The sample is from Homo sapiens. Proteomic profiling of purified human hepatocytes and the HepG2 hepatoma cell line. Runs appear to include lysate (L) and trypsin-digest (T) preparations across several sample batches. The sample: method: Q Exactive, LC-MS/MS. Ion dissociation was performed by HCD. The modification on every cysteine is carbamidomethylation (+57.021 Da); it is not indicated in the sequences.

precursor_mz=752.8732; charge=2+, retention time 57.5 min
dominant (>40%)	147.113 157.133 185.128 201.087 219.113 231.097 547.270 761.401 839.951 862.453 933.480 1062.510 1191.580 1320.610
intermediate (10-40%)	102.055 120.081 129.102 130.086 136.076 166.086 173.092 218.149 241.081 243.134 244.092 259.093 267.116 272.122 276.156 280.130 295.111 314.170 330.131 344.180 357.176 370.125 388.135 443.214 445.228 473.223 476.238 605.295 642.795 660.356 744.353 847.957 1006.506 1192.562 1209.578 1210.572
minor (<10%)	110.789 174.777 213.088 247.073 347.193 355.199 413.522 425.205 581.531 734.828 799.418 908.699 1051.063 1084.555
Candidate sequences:
  LAEEEATTIAEAEK 0.99
Modified residues: none; Elemental formula: C63H105N15O27; Error: +0.9 ppm; Cleavages seen: 12 of 13; Protein's organism: Homo sapiens; Neutral mass: 1503.732 Da; Order taken from the database: L1-A2
Peak annotations: 185.128 is b2, 231.097 is internal EE-CO, 862.453 is y8, 933.480 is y9, 157.133 is a2, 1191.580 is y11, 147.113 is y1, 761.401 is y7, 547.270 is y5, 1320.610 is y12, 201.087 is internal AE, 130.086 is y1-NH3, 129.102 is y1-H2O, 388.135 is internal EEE, 314.170 is b3, 259.093 is internal EE, 102.055 is E immonium, 660.356 is y6, 443.214 is b4, 370.125 is internal EEE-H2O, 476.238 is y4, 330.131 is internal AEE, 744.353 is b7, 173.092 is internal AT, 241.081 is internal EE-H2O, 276.156 is y2, 272.122 is internal AEA, 347.193 is y3, 425.205 is b4-H2O